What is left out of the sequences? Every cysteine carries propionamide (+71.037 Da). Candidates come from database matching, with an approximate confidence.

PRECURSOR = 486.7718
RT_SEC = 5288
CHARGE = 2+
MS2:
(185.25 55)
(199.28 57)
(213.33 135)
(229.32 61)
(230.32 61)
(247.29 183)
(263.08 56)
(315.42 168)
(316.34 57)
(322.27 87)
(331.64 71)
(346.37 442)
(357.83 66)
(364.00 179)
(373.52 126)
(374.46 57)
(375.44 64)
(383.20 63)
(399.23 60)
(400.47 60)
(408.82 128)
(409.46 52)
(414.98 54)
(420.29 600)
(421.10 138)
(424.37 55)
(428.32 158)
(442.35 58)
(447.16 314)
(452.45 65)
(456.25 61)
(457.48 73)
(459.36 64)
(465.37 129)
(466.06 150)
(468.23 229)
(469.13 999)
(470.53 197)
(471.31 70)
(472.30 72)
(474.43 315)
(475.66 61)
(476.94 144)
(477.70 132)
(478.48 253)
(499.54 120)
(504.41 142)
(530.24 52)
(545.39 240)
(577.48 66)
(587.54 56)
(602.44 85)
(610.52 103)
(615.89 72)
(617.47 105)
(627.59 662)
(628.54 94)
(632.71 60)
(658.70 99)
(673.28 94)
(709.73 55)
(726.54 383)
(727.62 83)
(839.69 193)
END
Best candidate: NSILAQVLD - 0.99
Modified residues: none
Formula: C42H73N11O15
Share of listed intensity explained: 35%
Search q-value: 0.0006
Protein: Programmed cell death protein 5 (PDCD5, O14737)
Organism: Homo sapiens
Stretches of unproven order: N1-I3
Ion assignments: 185.25: b2-NH3, 229.32: y2-H2O, 247.29: y2, 315.42: b3, 346.37: y3, 428.32: b4, 457.48: y4-NH3, 474.43: y4, 499.54: b5, 545.39: y5, 610.52: b6-NH3, 627.59: b6, 628.54: b6 isotope, 726.54: b7, 727.62: b7 isotope, 839.69: b8

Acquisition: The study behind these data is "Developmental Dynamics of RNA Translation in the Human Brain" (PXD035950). organism=Homo sapiens. Sample details: material: neurons. The proteins had been digested by trypsin. Tandem mass spectra were obtained on LTQ Orbitrap Velos by means of CID fragmentation. The fragment scans are low resolution (about ±0.5 m/z).